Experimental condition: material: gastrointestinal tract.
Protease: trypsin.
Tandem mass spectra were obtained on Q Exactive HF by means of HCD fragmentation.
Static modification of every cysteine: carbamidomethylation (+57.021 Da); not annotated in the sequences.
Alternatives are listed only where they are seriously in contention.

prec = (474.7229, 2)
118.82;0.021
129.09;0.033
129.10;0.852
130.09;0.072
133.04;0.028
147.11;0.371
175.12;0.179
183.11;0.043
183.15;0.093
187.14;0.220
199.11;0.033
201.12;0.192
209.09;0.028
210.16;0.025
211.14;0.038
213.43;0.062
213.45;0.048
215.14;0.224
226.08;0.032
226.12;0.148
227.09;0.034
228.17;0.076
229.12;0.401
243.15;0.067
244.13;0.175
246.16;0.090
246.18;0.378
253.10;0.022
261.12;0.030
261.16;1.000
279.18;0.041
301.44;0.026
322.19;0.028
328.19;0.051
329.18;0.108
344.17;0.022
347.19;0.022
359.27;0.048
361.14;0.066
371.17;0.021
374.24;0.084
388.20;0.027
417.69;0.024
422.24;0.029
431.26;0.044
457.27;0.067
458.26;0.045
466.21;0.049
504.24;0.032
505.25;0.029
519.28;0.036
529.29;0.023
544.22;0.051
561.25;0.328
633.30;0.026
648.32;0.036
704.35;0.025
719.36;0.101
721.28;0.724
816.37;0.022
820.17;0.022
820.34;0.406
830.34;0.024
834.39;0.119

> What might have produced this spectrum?
* KVCPCER | 95%

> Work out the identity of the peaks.
C(cam) immonium: 133.04
y1: 175.12
b2-H2O: 210.16
b2-NH3: 211.14
b2: 228.17
y5^2+: 361.14
b3-NH3: 371.17
b3: 388.20
p-NH3^2+: 466.21
y4-NH3: 544.22
y4: 561.25
y5: 721.28
y6: 820.34

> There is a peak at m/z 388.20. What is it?
m/z 388.20 represents b3, namely the first 3 residues (KVC), charge 1+.

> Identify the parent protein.
Di-N-acetylchitobiase (ctbs, Q504D9), residues 19 to 25.